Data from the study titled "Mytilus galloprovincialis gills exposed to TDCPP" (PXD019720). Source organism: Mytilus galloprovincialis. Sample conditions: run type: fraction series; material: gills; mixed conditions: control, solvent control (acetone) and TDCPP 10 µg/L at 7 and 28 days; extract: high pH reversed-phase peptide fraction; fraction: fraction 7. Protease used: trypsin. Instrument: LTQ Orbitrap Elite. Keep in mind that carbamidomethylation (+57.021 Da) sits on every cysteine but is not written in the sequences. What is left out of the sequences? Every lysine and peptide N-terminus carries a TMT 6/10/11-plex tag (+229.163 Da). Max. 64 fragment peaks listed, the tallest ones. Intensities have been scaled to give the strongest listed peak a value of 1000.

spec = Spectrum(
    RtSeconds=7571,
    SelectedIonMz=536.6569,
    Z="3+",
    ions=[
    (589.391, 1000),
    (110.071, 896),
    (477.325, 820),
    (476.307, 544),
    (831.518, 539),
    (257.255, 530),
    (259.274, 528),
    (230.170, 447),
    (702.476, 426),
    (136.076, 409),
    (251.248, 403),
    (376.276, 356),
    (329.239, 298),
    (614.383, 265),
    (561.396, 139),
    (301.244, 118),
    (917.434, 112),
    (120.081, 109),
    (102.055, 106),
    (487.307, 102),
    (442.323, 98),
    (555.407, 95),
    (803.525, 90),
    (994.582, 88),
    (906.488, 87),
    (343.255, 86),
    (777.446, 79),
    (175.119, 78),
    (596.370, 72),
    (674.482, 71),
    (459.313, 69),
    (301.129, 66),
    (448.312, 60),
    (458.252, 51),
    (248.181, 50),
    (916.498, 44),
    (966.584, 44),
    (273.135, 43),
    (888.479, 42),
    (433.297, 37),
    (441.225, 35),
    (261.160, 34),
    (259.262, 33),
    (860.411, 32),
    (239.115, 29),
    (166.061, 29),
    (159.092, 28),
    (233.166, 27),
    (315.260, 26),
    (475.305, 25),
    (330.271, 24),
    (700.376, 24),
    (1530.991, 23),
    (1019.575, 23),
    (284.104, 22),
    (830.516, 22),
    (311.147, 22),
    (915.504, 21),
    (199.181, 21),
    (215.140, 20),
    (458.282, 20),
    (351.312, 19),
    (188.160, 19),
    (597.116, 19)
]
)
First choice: VFLIEYHTK
Confidence: 0.99
PTMs: only the fixed ones | Bond coverage: 8 of 8 | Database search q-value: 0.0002 | Observed mass: 1606.949 Da | Order not fixed by the main ion series: none
Ion assignments: 589.391 b(3)+; 110.071 immonium H; 477.325 y(2)+; 476.307 b(2)+; 831.518 b(5)+; 230.170 cleaved tag; 702.476 b(4)+; 136.076 immonium Y; 376.276 y(1)+; 329.239 b(1)+; 614.383 y(3)+; 561.396 a(3)+; 301.244 a(1)+; 120.081 immonium F; 102.055 immonium E; 803.525 a(5)+; 994.582 b(6)+; 906.488 y(5)+; 777.446 y(4)+; 596.370 y(3)-H2O+; 674.482 a(4)+; 459.313 y(2)-H2O+; 301.129 internal-YH; 448.312 a(2)+; 966.584 a(6)+; 273.135 internal-YH-CO; 888.479 y(5)-H2O+; 261.160 internal-FL; 239.115 internal-HT; 233.166 internal-FL-CO; 1019.575 y(6)+